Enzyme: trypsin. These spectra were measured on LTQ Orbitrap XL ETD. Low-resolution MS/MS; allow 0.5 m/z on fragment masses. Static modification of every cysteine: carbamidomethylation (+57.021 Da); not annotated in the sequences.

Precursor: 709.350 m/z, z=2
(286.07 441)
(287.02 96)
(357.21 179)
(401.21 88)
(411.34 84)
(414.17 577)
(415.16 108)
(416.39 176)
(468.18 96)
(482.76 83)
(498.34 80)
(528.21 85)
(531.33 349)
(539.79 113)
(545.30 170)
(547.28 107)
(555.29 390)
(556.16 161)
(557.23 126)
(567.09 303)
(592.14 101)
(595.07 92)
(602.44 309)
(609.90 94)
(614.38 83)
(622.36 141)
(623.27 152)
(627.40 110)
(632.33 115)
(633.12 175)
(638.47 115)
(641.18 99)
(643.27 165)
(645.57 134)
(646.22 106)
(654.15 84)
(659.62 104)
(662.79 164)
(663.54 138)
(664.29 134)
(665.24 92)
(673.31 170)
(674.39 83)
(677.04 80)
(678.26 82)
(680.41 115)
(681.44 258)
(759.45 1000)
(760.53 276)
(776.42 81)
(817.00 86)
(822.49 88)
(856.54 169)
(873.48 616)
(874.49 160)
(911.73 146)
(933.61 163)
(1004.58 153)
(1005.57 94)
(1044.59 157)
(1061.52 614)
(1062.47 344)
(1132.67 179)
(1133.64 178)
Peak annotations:
- 286.07: b3
- 357.21: b4
- 414.17: b5
- 415.16: b5 13C
- 416.39: y3
- 531.33: y4
- 545.30: b6
- 567.09: y10^2
- 602.44: y11^2
- 759.45: y6
- 760.53: y6 13C
- 873.48: y7
- 874.49: y7 13C
- 1004.58: y8
- 1005.57: y8 13C
- 1061.52: y9
- 1062.47: y9 13C
- 1132.67: y10
Candidates, best first:
1. (fo)-SVAAGMNPMDLKR (probable)
Formula: C58H100N18O19S2 | Theoretical neutral mass: 1416.6854 Da | Matched intensity: 51% | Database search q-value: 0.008 | Order taken from the database: S1-V2, P8-M9, L11-R13